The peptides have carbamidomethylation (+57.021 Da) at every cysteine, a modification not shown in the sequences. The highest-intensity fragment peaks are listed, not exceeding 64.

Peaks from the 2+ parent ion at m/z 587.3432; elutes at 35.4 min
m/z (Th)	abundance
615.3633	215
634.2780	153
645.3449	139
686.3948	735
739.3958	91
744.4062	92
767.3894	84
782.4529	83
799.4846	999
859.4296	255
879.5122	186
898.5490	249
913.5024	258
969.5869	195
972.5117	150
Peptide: GFAVIANLVNR (very strong)
Calculated mass: 1172.6666 Da
Precursor error: +4.5 ppm
Matched intensity: 64%
Backbone bonds with an ion: 5 of 10
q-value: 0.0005
Neutral mass: 1172.672 Da
Order not fixed by the main ion series: G1-F2, N7-R11
Ion assignments:
615.3633: y5
686.3948: y6
782.4529: y7-NH3
799.4846: y7
898.5490: y8
969.5869: y9

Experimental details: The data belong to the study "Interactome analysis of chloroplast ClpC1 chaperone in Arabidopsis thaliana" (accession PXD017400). The sample originates from Arabidopsis thaliana. Digested with trypsin. What were the spectra measured on? Q Exactive.